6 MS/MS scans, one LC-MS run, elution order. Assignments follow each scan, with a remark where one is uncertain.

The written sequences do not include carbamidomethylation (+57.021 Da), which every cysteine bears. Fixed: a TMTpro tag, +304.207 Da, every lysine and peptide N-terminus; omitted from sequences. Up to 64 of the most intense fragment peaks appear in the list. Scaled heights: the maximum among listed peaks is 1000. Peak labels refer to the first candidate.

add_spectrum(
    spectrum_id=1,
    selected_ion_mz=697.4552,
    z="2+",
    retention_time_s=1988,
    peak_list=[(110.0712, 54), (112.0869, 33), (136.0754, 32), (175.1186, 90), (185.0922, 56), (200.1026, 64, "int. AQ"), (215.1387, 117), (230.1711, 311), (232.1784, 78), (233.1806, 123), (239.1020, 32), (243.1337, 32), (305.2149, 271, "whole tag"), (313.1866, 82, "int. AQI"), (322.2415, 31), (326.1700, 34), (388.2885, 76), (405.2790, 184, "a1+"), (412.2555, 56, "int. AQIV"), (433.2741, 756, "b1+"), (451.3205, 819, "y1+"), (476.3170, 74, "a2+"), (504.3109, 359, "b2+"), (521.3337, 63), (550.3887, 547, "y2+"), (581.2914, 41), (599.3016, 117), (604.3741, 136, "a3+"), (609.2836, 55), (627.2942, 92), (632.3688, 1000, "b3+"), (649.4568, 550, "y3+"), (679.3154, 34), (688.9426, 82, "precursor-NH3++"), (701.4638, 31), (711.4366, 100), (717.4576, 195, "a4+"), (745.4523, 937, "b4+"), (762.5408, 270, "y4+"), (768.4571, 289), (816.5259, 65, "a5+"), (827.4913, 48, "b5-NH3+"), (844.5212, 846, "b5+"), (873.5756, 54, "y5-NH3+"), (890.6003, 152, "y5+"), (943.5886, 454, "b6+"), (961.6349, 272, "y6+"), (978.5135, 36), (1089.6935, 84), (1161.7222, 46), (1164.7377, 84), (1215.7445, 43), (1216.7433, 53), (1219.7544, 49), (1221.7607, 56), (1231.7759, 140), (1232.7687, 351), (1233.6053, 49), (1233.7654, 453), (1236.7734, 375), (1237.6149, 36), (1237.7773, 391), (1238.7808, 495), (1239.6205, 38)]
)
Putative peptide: QAQIVVK - 99%
Mods: only the fixed ones
Bond coverage: 6 of 6
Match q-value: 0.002
Protein match: Coiled-coil domain-containing protein 43 (CCDC43, Q96MW1)

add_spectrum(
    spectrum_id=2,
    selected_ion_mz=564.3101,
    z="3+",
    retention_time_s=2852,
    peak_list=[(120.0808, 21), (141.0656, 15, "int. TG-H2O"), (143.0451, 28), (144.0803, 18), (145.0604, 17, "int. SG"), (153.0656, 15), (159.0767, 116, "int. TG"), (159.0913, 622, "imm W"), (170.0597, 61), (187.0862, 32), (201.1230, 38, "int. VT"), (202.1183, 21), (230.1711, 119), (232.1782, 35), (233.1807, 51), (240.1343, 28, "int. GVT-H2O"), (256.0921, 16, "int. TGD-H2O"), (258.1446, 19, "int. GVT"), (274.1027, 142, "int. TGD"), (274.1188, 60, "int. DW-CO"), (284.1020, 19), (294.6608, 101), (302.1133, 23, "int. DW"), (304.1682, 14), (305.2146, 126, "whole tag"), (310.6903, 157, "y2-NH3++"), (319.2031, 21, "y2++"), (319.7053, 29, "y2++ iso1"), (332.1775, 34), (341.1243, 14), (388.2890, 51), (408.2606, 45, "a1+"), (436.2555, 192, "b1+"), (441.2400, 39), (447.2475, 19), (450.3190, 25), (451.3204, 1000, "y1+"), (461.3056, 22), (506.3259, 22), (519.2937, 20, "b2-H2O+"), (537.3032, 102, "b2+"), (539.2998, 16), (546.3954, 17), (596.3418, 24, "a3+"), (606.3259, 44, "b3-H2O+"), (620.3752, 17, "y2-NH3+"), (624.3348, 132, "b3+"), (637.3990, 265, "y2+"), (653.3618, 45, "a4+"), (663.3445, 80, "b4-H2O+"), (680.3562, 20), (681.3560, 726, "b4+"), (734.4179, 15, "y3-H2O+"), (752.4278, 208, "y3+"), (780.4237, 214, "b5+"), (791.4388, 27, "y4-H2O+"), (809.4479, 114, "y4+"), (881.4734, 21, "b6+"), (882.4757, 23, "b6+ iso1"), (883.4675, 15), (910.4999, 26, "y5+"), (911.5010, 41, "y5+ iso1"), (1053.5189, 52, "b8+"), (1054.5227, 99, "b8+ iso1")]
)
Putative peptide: MTSGVTGDWK selected as M+1 - 99%
Mods: only the fixed ones
Bond coverage: 9 of 9
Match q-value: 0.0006
Protein match: NADH-ubiquinone oxidoreductase 75 kDa subunit, mitochondrial (NDUFS1, P28331)

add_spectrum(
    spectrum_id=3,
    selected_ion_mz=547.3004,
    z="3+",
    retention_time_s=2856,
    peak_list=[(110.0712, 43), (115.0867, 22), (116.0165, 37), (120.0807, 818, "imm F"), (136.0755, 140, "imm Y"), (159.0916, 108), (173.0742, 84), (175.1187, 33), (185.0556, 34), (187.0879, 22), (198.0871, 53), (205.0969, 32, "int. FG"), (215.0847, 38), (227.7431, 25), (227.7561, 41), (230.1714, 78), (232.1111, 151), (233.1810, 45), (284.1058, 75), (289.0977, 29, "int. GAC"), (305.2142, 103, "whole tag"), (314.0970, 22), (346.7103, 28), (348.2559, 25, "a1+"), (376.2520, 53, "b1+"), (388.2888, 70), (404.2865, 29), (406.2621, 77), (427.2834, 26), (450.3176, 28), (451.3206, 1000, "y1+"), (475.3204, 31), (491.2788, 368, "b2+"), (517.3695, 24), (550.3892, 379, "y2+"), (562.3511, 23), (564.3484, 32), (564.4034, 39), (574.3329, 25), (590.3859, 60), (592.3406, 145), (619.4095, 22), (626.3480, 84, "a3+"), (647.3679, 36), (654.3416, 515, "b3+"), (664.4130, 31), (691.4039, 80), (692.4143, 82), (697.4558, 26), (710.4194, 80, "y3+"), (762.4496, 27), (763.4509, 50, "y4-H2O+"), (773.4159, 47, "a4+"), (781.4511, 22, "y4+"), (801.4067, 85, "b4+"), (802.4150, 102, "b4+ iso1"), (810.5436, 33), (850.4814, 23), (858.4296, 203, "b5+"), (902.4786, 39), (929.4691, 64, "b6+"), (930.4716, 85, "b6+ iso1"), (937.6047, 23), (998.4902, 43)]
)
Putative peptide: ADYFGACVK selected as M+1 - 99%
Mods: only the fixed ones
Bond coverage: 8 of 8
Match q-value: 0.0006
Protein match: LIM domain-containing protein 1 (LIMD1, Q9UGP4)

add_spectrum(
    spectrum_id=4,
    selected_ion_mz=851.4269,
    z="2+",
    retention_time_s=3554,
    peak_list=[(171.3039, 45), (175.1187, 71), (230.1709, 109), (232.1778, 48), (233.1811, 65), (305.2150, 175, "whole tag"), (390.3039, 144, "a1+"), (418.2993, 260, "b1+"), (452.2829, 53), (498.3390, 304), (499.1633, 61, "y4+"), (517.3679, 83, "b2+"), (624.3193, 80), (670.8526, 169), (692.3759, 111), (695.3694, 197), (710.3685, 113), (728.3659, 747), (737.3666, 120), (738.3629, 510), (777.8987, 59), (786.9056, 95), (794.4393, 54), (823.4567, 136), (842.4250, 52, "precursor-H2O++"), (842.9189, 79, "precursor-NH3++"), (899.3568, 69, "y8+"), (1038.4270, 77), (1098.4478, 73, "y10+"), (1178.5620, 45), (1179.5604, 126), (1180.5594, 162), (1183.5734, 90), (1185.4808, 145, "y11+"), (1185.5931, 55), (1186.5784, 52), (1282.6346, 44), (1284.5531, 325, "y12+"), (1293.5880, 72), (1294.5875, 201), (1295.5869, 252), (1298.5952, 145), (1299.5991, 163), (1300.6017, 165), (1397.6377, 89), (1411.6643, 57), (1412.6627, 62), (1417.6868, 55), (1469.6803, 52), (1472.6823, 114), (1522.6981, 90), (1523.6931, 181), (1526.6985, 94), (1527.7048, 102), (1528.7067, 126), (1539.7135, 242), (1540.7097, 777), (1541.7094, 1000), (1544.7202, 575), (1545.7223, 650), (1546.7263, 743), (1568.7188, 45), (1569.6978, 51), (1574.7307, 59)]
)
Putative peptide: IVSAQSLAEDDVE, carrying a sodium ion in place of a proton (+21.982 Da) at an undetermined site - 40%

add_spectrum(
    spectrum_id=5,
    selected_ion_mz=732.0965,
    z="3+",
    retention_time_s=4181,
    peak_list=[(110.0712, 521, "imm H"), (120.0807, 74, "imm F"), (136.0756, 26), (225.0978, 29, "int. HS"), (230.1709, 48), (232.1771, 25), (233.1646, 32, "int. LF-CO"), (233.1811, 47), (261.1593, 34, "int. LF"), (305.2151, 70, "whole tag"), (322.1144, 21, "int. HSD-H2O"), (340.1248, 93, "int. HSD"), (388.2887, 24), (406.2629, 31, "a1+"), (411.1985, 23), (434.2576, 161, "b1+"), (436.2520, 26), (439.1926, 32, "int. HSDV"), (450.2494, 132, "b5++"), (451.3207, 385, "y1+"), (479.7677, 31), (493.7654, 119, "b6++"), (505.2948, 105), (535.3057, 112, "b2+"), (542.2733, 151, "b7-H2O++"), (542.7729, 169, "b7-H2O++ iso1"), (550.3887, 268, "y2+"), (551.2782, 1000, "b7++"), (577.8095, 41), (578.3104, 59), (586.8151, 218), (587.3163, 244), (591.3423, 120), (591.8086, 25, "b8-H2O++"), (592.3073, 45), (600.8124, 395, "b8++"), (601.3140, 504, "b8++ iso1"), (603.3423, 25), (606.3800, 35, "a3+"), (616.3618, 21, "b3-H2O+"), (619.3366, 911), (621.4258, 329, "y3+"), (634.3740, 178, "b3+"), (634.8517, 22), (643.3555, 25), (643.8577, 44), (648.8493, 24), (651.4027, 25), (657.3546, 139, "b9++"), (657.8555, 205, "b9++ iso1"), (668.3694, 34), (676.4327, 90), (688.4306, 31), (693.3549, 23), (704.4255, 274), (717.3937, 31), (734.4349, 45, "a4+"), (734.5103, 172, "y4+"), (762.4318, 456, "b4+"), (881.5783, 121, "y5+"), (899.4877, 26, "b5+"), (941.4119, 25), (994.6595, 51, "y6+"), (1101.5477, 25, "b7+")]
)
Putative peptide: ETVQHSDVLFLAVK - 99%
Mods: only the fixed ones
Bond coverage: 13 of 13
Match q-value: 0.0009
Protein match: Pyrroline-5-carboxylate reductase 1, mitochondrial (PYCR1, P32322)

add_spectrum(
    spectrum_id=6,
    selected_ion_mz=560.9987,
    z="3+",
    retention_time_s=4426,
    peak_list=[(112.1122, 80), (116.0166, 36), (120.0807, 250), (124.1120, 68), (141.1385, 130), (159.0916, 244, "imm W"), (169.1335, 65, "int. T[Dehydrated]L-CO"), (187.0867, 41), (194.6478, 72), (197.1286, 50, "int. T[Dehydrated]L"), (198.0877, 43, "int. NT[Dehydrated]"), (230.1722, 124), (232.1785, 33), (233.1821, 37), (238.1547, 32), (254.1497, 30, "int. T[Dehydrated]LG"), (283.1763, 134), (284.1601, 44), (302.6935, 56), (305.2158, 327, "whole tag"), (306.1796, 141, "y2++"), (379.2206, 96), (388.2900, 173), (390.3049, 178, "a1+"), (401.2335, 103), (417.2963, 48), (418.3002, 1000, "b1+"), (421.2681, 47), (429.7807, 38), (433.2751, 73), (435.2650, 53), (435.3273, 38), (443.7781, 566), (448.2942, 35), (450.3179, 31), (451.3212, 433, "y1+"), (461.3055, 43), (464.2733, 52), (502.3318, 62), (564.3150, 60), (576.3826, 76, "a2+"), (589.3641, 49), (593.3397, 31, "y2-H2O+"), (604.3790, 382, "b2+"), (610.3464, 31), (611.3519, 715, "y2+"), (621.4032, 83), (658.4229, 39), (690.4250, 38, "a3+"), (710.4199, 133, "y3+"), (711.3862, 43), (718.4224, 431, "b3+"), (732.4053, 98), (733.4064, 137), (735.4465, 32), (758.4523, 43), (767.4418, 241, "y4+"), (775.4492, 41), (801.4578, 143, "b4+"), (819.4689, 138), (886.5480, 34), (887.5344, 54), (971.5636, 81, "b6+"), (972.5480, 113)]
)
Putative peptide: LWNT[Dehydrated]LGVCK - 85%
Mods: dehydration on T4
Bond coverage: 8 of 8
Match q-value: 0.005
Protein match: Small ribosomal subunit protein RACK1 (RACK1, P63244)

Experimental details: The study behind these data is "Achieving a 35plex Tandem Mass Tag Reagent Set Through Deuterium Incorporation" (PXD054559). The origin of the sample is Homo sapiens. The peptides come from proteins digested with trypsin. The data were collected using HCD fragmentation.